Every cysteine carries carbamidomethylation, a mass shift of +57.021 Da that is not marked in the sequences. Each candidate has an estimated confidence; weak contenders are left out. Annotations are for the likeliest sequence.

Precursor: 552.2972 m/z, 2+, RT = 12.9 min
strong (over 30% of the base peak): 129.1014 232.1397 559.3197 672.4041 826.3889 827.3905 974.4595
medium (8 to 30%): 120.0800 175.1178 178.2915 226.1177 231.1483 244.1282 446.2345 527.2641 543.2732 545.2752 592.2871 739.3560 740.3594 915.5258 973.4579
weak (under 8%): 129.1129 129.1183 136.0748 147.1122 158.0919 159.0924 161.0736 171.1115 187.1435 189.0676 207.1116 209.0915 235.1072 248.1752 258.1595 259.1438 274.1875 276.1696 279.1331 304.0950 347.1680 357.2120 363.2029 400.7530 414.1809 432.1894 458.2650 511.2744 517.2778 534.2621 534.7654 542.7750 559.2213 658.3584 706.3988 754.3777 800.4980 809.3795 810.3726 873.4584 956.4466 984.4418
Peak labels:
129.1129 → immonium R
158.0919 → y1-NH3
161.0736 → a2
175.1178 → y1
189.0676 → b2
232.1397 → y2
304.0950 → b3
347.1680 → y3
357.2120 → int DKL
400.7530 → y7(2+)
414.1809 → b4-H2O
432.1894 → b4
446.2345 → y4
458.2650 → y8(2+)
517.2778 → a5
527.2641 → b5-H2O
545.2752 → b5
559.3197 → y5
658.3584 → b6
672.4041 → y6
800.4980 → y7
915.5258 → y8
What it could be:
* GMDKLIVDGR (99%)
Formula: C46H82N14O15S | Monoisotopic mass: 1102.5805 Da | Matched intensity: 32% | Observed mass: 1102.580 Da | Order not shown by the fragments: G1-M2
Apparently also in the isolation window: KFSFGTCVR [z=2] - y2 274.1875, b2 276.1696, b3 363.2029, y5 592.2871, y6 739.3560, y7 826.3889, y8 973.4579

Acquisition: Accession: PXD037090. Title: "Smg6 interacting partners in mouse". The sample was taken from Mus musculus. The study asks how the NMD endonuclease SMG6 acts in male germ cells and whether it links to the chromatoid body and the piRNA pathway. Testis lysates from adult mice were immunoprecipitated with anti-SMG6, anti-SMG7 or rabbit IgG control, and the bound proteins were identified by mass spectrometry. The sample: material: chromatoid body from testis; genotype: control (Smg6 floxed, Ngn3-Cre negative); extract: DDX4 immunoprecipitation (chromatoid body isolation). The proteins were cleaved with trypsin. Data were collected with HCD fragmentation on LTQ Orbitrap Elite.